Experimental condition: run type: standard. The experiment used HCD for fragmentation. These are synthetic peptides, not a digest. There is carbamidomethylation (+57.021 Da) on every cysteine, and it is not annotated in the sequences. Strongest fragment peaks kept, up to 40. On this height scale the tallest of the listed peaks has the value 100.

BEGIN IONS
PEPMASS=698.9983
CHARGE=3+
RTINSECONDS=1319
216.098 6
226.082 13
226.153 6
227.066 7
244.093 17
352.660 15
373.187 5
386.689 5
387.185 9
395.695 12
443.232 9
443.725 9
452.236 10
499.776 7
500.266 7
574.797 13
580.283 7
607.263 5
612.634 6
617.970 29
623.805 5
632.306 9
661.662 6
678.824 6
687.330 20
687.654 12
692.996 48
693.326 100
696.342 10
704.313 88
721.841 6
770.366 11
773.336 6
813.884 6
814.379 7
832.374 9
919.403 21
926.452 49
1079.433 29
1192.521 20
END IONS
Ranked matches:
  QDPKSPHILCSQPNACSR (confidence 0.99)
Chemical formula: C85H139N29O29S2
Calculated monoisotopic mass: 2093.9735 Da
Measured neutral mass: 2093.973 Da
Order not shown by the fragments: Q1-D2, P3-K4, N14-R18
Annotation: 607.263: y5, 704.313: y6, 352.660: y6(2+), 832.374: y7, 919.403: y8, 1079.433: y9, 1192.521: y10, 721.841: y12(2+), 770.366: y13(2+), 813.884: y14(2+), 926.452: y16(2+), 617.970: y16(3+), 244.093: b2, 395.695: b7(2+), 452.236: b8(2+), 632.306: b11(2+), 696.342: b12(2+), 226.082: b2-18, 227.066: b2-17, 386.689: b7-18(2+), 387.185: b7-17(2+), 443.232: b8-18(2+), 443.725: b8-17(2+), 499.776: b9-18(2+), 500.266: b9-17(2+), 580.283: b10-17(2+), 623.805: b11-17(2+), 687.330: b12-18(2+), 216.098: a2, 692.996: precursor-18(3+), 693.326: precursor-17(3+), 226.153: internal PK, 814.379: y14(2+) iso1